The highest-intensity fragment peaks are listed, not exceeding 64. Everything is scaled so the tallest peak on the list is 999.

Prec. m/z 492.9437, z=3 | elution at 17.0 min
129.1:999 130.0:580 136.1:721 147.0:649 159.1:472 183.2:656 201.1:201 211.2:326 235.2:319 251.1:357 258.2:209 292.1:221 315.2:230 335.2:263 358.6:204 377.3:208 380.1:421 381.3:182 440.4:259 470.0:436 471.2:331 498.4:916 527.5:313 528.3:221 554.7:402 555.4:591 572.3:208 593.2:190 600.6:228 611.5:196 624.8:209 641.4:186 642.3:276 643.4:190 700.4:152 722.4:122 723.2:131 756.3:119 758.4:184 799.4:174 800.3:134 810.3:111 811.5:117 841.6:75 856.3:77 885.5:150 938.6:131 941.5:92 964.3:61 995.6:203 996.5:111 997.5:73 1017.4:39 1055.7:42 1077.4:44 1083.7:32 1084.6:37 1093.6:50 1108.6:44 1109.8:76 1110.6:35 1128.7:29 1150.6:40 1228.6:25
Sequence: SAPLLGPAQHAVSTK
Certainty: 99%
Lower-ranked matches: n/a
Modifications: none; Theoretical neutral mass: 1475.8096 Da; Precursor mass error: -0.2 ppm; Intensity explained: 37%; Bonds covered: 9 of 14; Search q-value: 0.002; Measured neutral mass: 1475.809 Da; Order not fixed by the main ion series: S1-A2, A8-Q9, H10-V12, S13-T14
Identified fragments:
129.1 999 y1-H2O
130.0 580 ?
136.1 721 ?
147.0 649 y1
159.1 472 b2
183.2 656 ?
201.1 201 ?
211.2 326 ?
235.2 319 ?
251.1 357 ?
258.2 209 ?
292.1 221 ?
315.2 230 ?
335.2 263 y3
358.6 204 ?
377.3 208 ?
380.1 421 ?
381.3 182 ?
440.4 259 y13^3
470.0 436 y9^2
471.2 331 ?
498.4 916 y10^2
527.5 313 ?
528.3 221 ?
554.7 402 y11^2
555.4 591 ?
572.3 208 b12^2
593.2 190 ?
600.6 228 ?
611.5 196 y12^2
624.8 209 ?
641.4 186 ?
642.3 276 y6
643.4 190 ?
700.4 152 ?
722.4 122 ?
723.2 131 ?
756.3 119 ?
758.4 184 ?
799.4 174 ?
800.3 134 ?
810.3 111 ?
811.5 117 ?
841.6 75 y8
856.3 77 ?
885.5 150 ?
938.6 131 y9
941.5 92 ?
964.3 61 ?
995.6 203 y10
996.5 111 y10+i
997.5 73 ?
1017.4 39 ?
1055.7 42 ?
1077.4 44 ?
1083.7 32 ?
1084.6 37 ?
1093.6 50 ?
1108.6 44 y11
1109.8 76 ?
1110.6 35 ?
1128.7 29 ?
1150.6 40 ?
1228.6 25 ?

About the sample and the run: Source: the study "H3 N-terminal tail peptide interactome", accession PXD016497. Sample organism: Xenopus laevis. Conditions of this sample: material: egg extract; extract: biotinylated H3.3 N-terminal tail peptide pull-down, streptavidin beads. The protease used was trypsin. Peptides were fragmented with HCD and the spectra were recorded on Orbitrap Fusion. The fragment scans are low resolution (about ±0.5 m/z).